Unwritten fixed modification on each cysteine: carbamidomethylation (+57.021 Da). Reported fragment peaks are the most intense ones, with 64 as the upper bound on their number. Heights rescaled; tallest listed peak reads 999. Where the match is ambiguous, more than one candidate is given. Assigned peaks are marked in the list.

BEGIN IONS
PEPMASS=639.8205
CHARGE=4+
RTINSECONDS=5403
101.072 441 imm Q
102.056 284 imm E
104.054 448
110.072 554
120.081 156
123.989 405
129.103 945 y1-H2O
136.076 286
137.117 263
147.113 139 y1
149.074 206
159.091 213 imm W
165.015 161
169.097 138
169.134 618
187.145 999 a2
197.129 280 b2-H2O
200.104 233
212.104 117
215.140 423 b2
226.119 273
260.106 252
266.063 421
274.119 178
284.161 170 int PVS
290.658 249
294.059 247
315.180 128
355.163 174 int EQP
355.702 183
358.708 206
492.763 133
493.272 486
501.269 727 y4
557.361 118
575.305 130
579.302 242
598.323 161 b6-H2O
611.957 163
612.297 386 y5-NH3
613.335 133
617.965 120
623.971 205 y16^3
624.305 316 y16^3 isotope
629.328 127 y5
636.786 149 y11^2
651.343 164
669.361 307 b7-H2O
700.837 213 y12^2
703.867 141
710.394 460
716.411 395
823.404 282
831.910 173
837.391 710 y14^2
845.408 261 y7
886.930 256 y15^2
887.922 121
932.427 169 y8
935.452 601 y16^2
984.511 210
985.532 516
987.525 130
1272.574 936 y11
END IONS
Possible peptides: {"TIAQTTAPVSWKPQDSSEQPQEK": "99%"}
Modifications: none | Theoretical neutral mass: 2555.2504 Da | Source protein: Supervillin (SVIL, O95425) | Position in protein: 1073-1095

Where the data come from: The analysed material came from Homo sapiens. Sample details: material: cultured cells; method: SILAC triplex (light, medium, heavy), Q Exactive HCD DDA; mixed cell types: embryonic stem cells, embryonic stem cell-derived MSC, bone marrow-derived MSC; extract: chromatin-bound protein fraction; fraction: 3. Digestion of the proteins employed trypsin. Fragmentation: HCD.